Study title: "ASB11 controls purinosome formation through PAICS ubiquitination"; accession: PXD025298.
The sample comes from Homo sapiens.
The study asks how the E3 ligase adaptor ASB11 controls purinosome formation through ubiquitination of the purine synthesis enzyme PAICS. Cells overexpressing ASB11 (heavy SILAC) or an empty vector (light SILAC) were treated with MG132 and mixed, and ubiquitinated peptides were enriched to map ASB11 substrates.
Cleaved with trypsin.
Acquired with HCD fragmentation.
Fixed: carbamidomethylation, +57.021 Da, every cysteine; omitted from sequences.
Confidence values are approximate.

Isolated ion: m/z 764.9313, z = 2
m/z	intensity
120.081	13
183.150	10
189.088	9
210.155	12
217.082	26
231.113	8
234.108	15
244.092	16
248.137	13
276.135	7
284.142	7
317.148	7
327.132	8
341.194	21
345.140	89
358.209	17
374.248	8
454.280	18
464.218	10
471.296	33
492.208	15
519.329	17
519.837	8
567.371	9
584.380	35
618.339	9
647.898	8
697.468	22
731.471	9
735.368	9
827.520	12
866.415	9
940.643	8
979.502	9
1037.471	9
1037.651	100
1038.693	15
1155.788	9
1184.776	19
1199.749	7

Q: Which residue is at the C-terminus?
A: K, that is, lysine.

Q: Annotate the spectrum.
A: 120.081 F immonium, 189.088 a2, 210.155 y2, 217.082 b2, 244.092 internal DQ, 248.137 internal QF-CO, 276.135 internal QF, 317.148 a3, 327.132 b3-H2O, 341.194 y3, 345.140 b3, 358.209 internal FPL, 374.248 internal LFL, 454.280 y4, 464.218 a4, 471.296 internal PLFL, 492.208 b4, 519.329 y9(2+), 519.837 y9(2+) 13C, 567.371 y5, 584.380 internal PLFLI, 697.468 internal PLFLII, 827.520 y7, 1037.651 y9

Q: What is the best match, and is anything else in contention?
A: TDQFPLFLIIMGK[Label:13C(6)]
Confidence: 99%

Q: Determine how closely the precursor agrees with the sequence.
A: That is an error of +0.9 ppm, since the calculated m/z is 764.9306.

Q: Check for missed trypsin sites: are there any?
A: Missed cleavages: none.